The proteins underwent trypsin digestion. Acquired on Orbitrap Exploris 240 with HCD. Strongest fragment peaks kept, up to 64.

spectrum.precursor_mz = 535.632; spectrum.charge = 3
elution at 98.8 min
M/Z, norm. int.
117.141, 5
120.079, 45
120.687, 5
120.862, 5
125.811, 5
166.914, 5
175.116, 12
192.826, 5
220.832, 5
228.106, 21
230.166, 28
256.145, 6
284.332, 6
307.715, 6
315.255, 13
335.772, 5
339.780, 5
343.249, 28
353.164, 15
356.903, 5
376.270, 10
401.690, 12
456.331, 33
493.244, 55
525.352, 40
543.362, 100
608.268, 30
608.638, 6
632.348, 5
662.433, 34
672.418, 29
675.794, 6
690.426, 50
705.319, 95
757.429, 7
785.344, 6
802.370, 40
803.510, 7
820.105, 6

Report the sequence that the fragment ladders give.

The precursor at m/z 535.632 with charge 3+ has a neutral mass of 1603.874 Da.

Starting from water plus a proton (19.018), the y series reads from the C-terminus:
y1 175.116: +156.098 = R
y? 493.244: +318.128 = a stretch of undetermined residues
y? 608.268: +115.024 = D
y? 705.319: +97.051 = P
y? 802.370: +97.051 = P
Delta (MH+ - last y): 802.51 = a stretch of undetermined residues

From a start of one proton (1.007), the b ions read from the N-terminal end:
b1 343.249: +342.242 = L/I with the terminal +229.16
b2 456.331: +113.082 = L/I
b3 543.362: +87.031 = S
b4 690.426: +147.064 = F
b5 803.510: +113.084 = L/I

These steps get as far as [+229.1629]-LLSFLPPD{318.128}R, leaving the gaps open. L stands for leucine or isoleucine, which have the same mass.

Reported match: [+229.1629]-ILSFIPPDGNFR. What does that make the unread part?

GNF accounts for the 318.128 gap (calc. 318.133).
Whole peptide: calculated 1603.893 Da, measured 1603.874.

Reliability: 99%
Annotated peaks:
- immonium F, 120.079
- y1, 175.116
- whole tag, 230.166
- a1, 315.255
- b1, 343.249
- y6 2+, 353.164
- y7 2+, 401.690
- b2, 456.331
- y4, 493.244
- b3-H2O, 525.352
- b3, 543.362
- y5, 608.268
- a4, 662.433
- b4-H2O, 672.418
- b4, 690.426
- y6, 705.319
- y7-NH3, 785.344
- y7, 802.370
- b5, 803.510